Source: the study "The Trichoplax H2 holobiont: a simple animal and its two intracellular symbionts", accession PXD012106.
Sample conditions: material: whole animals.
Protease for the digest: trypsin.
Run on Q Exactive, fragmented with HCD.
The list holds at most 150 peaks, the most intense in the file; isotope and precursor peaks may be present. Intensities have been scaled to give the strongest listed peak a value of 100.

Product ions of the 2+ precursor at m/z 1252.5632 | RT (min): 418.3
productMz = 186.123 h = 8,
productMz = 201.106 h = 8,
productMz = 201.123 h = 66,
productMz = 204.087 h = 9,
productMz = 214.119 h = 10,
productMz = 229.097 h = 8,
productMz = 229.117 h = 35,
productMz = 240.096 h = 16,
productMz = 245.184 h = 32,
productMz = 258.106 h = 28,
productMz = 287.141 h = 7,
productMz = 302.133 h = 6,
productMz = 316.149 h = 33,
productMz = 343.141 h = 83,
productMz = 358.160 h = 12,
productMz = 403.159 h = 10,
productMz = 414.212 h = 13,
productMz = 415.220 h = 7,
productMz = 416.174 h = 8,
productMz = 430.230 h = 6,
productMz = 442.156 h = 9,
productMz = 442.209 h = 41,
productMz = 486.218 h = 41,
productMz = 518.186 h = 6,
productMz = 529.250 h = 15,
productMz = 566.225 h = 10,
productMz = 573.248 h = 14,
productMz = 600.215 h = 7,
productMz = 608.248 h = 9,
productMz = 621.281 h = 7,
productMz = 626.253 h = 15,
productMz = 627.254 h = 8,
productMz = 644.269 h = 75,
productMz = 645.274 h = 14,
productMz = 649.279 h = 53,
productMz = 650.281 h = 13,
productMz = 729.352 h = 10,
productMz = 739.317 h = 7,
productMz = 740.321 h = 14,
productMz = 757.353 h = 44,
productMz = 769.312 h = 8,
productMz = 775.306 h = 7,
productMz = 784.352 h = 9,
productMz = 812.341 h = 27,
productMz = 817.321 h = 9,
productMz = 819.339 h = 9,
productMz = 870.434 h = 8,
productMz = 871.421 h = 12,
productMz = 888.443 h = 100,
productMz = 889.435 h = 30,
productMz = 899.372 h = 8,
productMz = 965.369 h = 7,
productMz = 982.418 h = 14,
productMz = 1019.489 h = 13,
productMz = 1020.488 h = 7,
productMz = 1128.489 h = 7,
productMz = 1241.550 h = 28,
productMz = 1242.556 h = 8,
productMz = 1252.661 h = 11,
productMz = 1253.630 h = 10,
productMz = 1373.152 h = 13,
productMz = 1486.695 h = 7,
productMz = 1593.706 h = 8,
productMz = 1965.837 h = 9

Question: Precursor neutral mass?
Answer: 2503.112 Da = 2 × (m/z − 1.00728).

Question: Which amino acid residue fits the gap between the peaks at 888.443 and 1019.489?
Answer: Peak-to-peak difference 131.046; matches methionine (M), residue mass 131.040.

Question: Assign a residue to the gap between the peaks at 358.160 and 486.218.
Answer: Peak-to-peak difference 128.058; matches glutamine (Q), residue mass 128.059.

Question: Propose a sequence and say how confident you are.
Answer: DIEQYYSTQIDEMPMNVSDLI
Reliability: 99%

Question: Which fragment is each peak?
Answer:
245.184 → y2 +LI
888.443 → y8
1019.489 → y9 +M
229.117 → b2 +DI
358.160 → b3 +E
486.218 → b4 +Q
649.279 → b5 +Y
812.341 → b6 +Y
899.372 → b7 +S
1128.489 → b9 +TQ
1241.550 → b10 +I
870.434 → y8-H2O
871.421 → y8-NH3
1486.695 → y13-H2O
982.418 → b8-H2O
201.123 → a2
621.281 → a5
784.352 → a6
186.123 → int NV-CO
201.106 → int MP-CO
214.119 → int NV
229.097 → int MP
240.096 → int EQ-H2O
258.106 → int EQ
302.133 → int VSD
316.149 → int SDL
343.141 → int PMN
415.220 → int VSDL
416.174 → int NVSD
430.230 → int STQI
442.209 → int PMNV
644.269 → int PMNVSD
645.274 → int PMNVSD M+1
650.281 → b5 M+1
1020.488 → y9 M+1
1242.556 → b10 M+1